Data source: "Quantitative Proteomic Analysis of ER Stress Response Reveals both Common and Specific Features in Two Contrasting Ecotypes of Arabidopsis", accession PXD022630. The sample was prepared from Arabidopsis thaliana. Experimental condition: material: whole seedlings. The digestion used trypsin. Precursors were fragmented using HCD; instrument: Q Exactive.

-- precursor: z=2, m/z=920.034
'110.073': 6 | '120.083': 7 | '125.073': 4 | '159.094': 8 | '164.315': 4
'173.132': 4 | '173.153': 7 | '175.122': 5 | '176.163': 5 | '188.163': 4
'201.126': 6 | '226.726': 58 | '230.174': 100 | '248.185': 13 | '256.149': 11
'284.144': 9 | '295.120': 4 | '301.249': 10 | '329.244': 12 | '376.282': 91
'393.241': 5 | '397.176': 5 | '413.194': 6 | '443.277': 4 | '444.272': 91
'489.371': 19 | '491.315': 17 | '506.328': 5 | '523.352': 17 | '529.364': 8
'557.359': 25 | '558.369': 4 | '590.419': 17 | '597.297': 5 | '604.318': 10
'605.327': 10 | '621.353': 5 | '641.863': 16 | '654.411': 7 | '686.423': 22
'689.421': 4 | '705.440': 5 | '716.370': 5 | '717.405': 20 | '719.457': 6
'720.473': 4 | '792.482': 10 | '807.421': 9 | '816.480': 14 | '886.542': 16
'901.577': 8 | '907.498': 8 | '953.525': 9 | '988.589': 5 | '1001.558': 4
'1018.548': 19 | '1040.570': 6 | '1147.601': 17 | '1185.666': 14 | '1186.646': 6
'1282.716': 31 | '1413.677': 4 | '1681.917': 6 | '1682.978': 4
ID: (+229.16)-VDLPPSDSIYFK(+229.16), 99%
Formula: C81[13C]8H137N15[15N]2O24 | Matched intensity: 57% | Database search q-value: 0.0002 | Neutral mass: 1838.053 Da
Interpreted peaks:
'110.073': 6 ? | '120.083': 7 Imm-F | '125.073': 4 ? | '159.094': 8 ? | '164.315': 4 ?
'173.132': 4 int. SI-CO | '173.153': 7 ? | '175.122': 5 ? | '176.163': 5 ? | '188.163': 4 ?
'201.126': 6 int. SI | '226.726': 58 ? | '230.174': 100 cleaved tag | '248.185': 13 ? | '256.149': 11 ?
'284.144': 9 ? | '295.120': 4 ? | '301.249': 10 a(1) | '329.244': 12 b(1) | '376.282': 91 y(1)
'393.241': 5 ? | '397.176': 5 int. PPSD | '413.194': 6 ? | '443.277': 4 ? | '444.272': 91 b(2)
'489.371': 19 ? | '491.315': 17 ? | '506.328': 5 y(2)-NH3 | '523.352': 17 y(2) | '529.364': 8 a(3)
'557.359': 25 b(3) | '558.369': 4 b(3) isotope | '590.419': 17 ? | '597.297': 5 int. PPSDSI | '604.318': 10 ?
'605.327': 10 ? | '621.353': 5 ? | '641.863': 16 y(9)^2 | '654.411': 7 b(4) | '686.423': 22 y(3)
'689.421': 4 ? | '705.440': 5 ? | '716.370': 5 ? | '717.405': 20 ? | '719.457': 6 ?
'720.473': 4 ? | '792.482': 10 ? | '807.421': 9 ? | '816.480': 14 ? | '886.542': 16 y(5)
'901.577': 8 ? | '907.498': 8 ? | '953.525': 9 b(7) | '988.589': 5 ? | '1001.558': 4 y(6)
'1018.548': 19 ? | '1040.570': 6 b(8) | '1147.601': 17 ? | '1185.666': 14 y(8) | '1186.646': 6 ?
'1282.716': 31 y(9) | '1413.677': 4 ? | '1681.917': 6 ? | '1682.978': 4 ?
Probably co-isolated: (+229.16)-ETGSLVSDEPWEC(+57.02)MDSTIDK(+229.16), 3+, precursor 919.78. Ions: y(2) 491.315, b(4) 604.318, y(4) 705.440, b(5) 717.405, y(5) 792.482, b(6) 816.480, y(6) 907.498, b(8) 1018.548, b(9) 1147.601